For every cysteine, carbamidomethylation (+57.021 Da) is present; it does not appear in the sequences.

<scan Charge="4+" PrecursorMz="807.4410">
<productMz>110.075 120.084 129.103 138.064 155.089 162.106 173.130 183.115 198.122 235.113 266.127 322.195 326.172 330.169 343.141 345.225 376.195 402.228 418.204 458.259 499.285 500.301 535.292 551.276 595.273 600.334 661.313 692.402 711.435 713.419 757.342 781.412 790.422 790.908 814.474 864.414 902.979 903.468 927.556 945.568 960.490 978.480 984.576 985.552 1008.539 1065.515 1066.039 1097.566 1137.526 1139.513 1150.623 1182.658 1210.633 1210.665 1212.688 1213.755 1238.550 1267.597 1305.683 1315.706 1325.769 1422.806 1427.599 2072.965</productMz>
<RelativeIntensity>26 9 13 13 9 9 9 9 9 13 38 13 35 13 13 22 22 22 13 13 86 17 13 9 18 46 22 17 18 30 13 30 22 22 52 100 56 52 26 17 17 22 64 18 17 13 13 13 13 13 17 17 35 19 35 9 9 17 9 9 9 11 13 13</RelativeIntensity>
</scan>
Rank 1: HQPHPLHLHLPNGTPQPLDLGLTITPGPTK [probable, 90%]
Modified residues: none
Chemical formula: C147H232N42O40
Calculated mass: 3225.7411 Da
Share of listed intensity explained: 46%
Backbone bonds with an ion: 14 of 29
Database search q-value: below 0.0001
Neutral mass: 3225.735 Da
Stretches of unproven order: H1-Q2, P3-H9, P11-T14, P15-Q16, D19-L20, G27-K30
Matched peaks:
402.23 → y4
499.29 → y5
600.33 → y6
713.42 → y7
814.47 → y8
927.56 → y9
984.58 → y10
1212.69 → y12
1325.77 → y13
1422.81 → y14
266.13 → b2
1097.57 → b9
1210.67 → b10
790.42 → b14 2+
902.98 → b16 2+
1150.62 → b21 2+
129.10 → y1-H2O
781.41 → b14-H2O 2+
1305.68 → b24-NH3 2+
326.17 → internal PLD
711.44 → internal PLHLHL

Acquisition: Sample: Sus scrofa domesticus. Sample details: material: spermatozoa. Protein digestion was performed with trypsin. Acquisition instrument: TripleTOF 5600.